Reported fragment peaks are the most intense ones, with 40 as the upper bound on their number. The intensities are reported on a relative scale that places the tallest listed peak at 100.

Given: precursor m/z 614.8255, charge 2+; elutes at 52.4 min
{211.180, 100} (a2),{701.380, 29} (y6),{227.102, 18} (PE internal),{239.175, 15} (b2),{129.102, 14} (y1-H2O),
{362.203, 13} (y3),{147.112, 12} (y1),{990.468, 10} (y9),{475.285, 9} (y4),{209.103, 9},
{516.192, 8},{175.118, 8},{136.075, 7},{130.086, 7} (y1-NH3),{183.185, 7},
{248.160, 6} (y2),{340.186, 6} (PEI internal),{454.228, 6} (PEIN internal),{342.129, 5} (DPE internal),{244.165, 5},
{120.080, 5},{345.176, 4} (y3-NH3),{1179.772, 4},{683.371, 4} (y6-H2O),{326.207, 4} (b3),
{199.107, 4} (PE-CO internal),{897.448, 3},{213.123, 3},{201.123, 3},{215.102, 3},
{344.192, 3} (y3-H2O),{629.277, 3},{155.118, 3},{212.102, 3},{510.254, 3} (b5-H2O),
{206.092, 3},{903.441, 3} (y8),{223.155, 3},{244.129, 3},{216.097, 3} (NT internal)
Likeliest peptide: [Delta:H(2)C(2)]-LVSSDPEINTK
Match confidence: 90%
Modified residues: an acetaldehyde adduct on the N-terminus
Monoisotopic mass: 1227.6347 Da
Intensity explained: 77%
Backbone bonds with an ion: 7 of 10
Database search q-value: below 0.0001
Taxon: Homo sapiens
Order not shown by the fragments: L1-V2, S4-D5, P6-E7

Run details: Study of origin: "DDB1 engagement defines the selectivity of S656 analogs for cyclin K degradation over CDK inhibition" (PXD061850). The material is from Homo sapiens. Experimental condition: strain: OCI-AML5; material: cells. The peptides result from digestion with trypsin. The instrument in this experiment was Q Exactive HF; ions were fragmented by HCD.